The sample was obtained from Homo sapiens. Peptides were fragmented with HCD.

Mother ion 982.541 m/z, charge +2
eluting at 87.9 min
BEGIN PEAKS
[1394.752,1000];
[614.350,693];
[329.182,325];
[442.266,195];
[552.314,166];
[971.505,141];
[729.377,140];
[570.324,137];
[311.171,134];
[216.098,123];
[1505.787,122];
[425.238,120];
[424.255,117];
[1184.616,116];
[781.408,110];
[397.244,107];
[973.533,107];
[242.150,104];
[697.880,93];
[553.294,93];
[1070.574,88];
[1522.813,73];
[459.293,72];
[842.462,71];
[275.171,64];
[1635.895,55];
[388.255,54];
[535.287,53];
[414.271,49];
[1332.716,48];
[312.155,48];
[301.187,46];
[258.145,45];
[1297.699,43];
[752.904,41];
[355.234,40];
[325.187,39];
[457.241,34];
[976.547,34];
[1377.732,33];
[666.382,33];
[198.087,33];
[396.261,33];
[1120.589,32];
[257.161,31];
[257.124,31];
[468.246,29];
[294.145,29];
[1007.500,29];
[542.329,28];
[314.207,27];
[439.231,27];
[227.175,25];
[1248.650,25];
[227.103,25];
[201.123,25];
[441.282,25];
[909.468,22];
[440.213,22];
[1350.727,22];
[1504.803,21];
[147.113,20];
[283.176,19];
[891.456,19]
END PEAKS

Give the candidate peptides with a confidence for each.
QSLLQPLNVEIDPEIQK
Reliability: near certain, 99%

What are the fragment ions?
147.113 → y_1
198.087 → b_2-H2O
201.123 → int. SL
216.098 → b_2
227.103 → int. PE
227.175 → int. LL
242.150 → int. LQ
257.161 → y_2-H2O
258.145 → y_2-NH3
275.171 → y_2
301.187 → a_3
311.171 → b_3-H2O
312.155 → b_3-NH3
314.207 → int. SLL
325.187 → int. PLN
329.182 → b_3
355.234 → int. LLQ
388.255 → y_3
414.271 → a_4
424.255 → b_4-H2O
425.238 → b_4-NH3
442.266 → b_4
468.246 → int. PEIQ
542.329 → a_5
552.314 → b_5-H2O
553.294 → b_5-NH3
570.324 → b_5
614.350 → y_5
666.382 → int. PLNVEI
697.880 → y_12++
729.377 → y_6
752.904 → y_13-H2O++
842.462 → y_7
971.505 → y_8
973.533 → prec-H2O++
976.547 → b_9-NH3
1070.574 → y_9
1184.616 → y_10
1297.699 → y_11
1332.716 → b_12-H2O
1350.727 → b_12
1377.732 → y_12-NH3
1394.752 → y_12
1504.803 → y_13-H2O
1505.787 → y_13-NH3
1522.813 → y_13
1635.895 → y_14

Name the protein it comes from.
Keratin, type II cytoskeletal 1 (KRT1, P04264), residues 159 to 175.

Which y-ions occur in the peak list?
y1, y2, y3, y5, y6, y7, y8, y9, y10, y11, y12, y13 and y14.

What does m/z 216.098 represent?
mz=216.098; ion=b_2; description=the first 2 residues (QS), charge 1+

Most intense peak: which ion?
m/z 1394.752: y_12, the last 12 residues (PLNVEIDPEIQK), charge 1+.